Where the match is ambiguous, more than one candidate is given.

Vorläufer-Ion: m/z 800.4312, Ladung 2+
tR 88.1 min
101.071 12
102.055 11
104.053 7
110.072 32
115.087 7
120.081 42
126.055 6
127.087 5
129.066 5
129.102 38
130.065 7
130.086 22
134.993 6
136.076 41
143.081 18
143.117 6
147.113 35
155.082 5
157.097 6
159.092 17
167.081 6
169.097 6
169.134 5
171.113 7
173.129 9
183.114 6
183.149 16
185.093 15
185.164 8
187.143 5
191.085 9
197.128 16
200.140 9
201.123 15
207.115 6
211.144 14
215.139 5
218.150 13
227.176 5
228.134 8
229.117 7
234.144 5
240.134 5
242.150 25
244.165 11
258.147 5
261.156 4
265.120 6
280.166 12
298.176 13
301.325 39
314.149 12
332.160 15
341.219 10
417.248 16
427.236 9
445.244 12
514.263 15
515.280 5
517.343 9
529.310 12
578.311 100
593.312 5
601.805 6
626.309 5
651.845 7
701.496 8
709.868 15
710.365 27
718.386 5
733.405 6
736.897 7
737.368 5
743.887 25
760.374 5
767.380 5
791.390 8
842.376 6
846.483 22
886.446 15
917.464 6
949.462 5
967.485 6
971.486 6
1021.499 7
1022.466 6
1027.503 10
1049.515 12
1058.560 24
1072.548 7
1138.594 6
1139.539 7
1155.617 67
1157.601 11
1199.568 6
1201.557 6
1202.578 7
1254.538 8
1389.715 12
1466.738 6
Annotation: 578.311 is y10++, 1155.617 is y10+, 120.081 is imm(F), 129.102 is y1-H2O+, 147.113 is y1+, 743.887 is y13++, 1058.560 is y9+, 130.086 is y1-NH3+, 846.483 is y7+, 183.149 is a2+, 417.248 is a4+, 332.160 is PSF internal, 211.144 is b2+, 298.176 is b3+, 1389.715 is y12+, 314.149 is PSF-H2O internal, 280.166 is b3-H2O+, 529.310 is y4+, 445.244 is b4+, 102.055 is imm(E), 427.236 is b4-H2O+, 651.845 is y11++, 1138.594 is y10-NH3+, 733.405 is y6+
Candidate peptides:
1) IPSFPPDLGFPERK - secure
Modified residues: none | Theoretical neutral mass: 1598.8457 Da | Explained intensity: 43% | Backbone bonds with an ion: 9 of 13 | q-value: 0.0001 | Protein's organism: Mus musculus

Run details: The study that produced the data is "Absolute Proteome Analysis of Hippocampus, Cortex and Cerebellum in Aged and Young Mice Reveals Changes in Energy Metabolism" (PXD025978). The sample under study is from Mus musculus. The sample: strain: C57BL/10J; extract: SDS lysate, MED FASP LysC and trypsin digest. The digestion used trypsin. Fragmentation: HCD; instrument: Q Exactive HF.